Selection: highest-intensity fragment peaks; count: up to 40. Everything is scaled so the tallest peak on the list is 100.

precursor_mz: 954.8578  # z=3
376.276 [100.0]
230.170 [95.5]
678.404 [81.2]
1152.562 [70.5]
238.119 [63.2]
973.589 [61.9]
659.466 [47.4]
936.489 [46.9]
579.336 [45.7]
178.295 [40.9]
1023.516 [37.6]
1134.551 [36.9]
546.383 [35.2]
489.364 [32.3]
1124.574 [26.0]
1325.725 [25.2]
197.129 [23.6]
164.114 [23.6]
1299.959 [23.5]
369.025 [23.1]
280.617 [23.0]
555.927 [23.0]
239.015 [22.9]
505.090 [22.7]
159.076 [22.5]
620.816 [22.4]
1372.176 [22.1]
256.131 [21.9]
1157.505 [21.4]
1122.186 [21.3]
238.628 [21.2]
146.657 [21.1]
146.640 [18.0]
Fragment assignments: 376.276 -> y1, 230.170 -> whole tag, 678.404 -> b4, 1152.562 -> b8, 238.119 -> internal PGT-H2O, 973.589 -> y7, 659.466 -> y4, 936.489 -> b6, 579.336 -> b3, 1023.516 -> b7, 1134.551 -> b8-H2O, 546.383 -> y3, 489.364 -> y2, 1124.574 -> a8, 159.076 -> internal GT, 256.131 -> internal PGT
Rank 1: (tmt)-YSVVEESEPGTLVGNVAQDLGLK(tmt), probability 90%
Elemental formula: C121[13C]8H210N28[15N]2O42
Calculated mass: 2861.5428 Da
Precursor error: +3.1 ppm
Matched intensity: 67%
Bond coverage: 10 of 22
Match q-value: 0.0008
From protein: Protocadherin gamma-C5 (Pcdhgc5, Q91XW9)
Residues: 33-55
Organism: Mus musculus
Neutral mass: 2861.552 Da

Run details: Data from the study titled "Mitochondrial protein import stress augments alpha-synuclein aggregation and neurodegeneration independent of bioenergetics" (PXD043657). Species of origin: Mus musculus. Experimental condition: material: spinal cord, Triton X-100 insoluble fraction; extract: 0.5% Triton X-100 insoluble fraction. The peptides result from digestion with trypsin. Mass spectrometer: Orbitrap Fusion Lumos.